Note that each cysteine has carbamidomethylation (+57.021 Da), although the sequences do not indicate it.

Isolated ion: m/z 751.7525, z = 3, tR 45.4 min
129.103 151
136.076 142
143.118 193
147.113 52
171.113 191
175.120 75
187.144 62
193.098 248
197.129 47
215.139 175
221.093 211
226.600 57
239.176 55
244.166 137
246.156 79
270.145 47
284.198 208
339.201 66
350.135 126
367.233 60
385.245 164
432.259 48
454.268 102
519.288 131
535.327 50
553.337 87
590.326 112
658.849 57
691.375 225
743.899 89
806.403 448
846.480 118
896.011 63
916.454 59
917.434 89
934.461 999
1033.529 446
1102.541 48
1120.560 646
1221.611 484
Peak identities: y1-H2O at 129.103, imm(Y) at 136.076, y1 at 147.113, a2 at 193.098, b2 at 221.093, y2 at 244.166, b3 at 350.135, y16++ at 846.480, y17++ at 896.011
Interpretation: GYELVSGGTDNHLVLVNLKPK
Estimated probability: 90%
Lower-ranked matches: none
Mods: none; Chemical formula: C101H165N27O31; Error: +8.5 ppm; Explained intensity: 18%; Backbone bonds with an ion: 6 of 20; Residues the ladder does not order: G1-Y2, S6-K19

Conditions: Source species: Arabidopsis thaliana. The sample: strain: Col-0; genotype: wild type; treatment: 15N metabolic labelling. Digestion enzyme: trypsin. Acquisition details: instrument Orbitrap Exploris 240, fragmentation HCD.